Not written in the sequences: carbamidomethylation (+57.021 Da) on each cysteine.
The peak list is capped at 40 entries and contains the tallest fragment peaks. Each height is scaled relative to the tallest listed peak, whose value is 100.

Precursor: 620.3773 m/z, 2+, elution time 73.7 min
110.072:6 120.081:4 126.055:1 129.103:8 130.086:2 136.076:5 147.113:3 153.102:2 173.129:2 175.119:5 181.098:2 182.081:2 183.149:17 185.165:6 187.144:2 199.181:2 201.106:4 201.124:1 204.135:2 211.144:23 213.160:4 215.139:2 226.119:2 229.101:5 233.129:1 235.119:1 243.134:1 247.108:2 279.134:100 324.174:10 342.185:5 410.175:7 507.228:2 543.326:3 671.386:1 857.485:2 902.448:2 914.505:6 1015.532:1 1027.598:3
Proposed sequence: VLIGSVQPGTLR - good
Calculated monoisotopic mass: 1238.7347 Da
Backbone bonds with an ion: 6 of 11
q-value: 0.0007
From protein: Centrosome-associated protein 350 (Cep350, E9Q309)
Position in protein: 2490-2501
Species: Mus musculus
Precursor neutral mass: 1238.740 Da
Residues whose order the peaks leave open: V1-L2, S5-V6, P8-L11
What each peak is:
110.072 6 ?
120.081 4 ?
126.055 1 ?
129.103 8 ?
130.086 2 ?
136.076 5 ?
147.113 3 ?
153.102 2 ?
173.129 2 ?
175.119 5 y1+
181.098 2 ?
182.081 2 ?
183.149 17 ?
185.165 6 a2+
187.144 2 ?
199.181 2 ?
201.106 4 ?
201.124 1 ?
204.135 2 ?
211.144 23 ?
213.160 4 b2+
215.139 2 ?
226.119 2 ?
229.101 5 ?
233.129 1 ?
235.119 1 ?
243.134 1 ?
247.108 2 ?
279.134 100 ?
324.174 10 ?
342.185 5 ?
410.175 7 ?
507.228 2 ?
543.326 3 y5+
671.386 1 y6+
857.485 2 y8+
902.448 2 ?
914.505 6 y9+
1015.532 1 ?
1027.598 3 y10+

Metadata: organism=Mus musculus. Sample details: strain: C57BL/6J; material: isolated lung alveolar type 2 cells; genotype: wild type (WT/CreERT). Enzyme used for proteolysis: trypsin. The peptide ions were fragmented by HCD; the mass spectrometer was Q Exactive HF.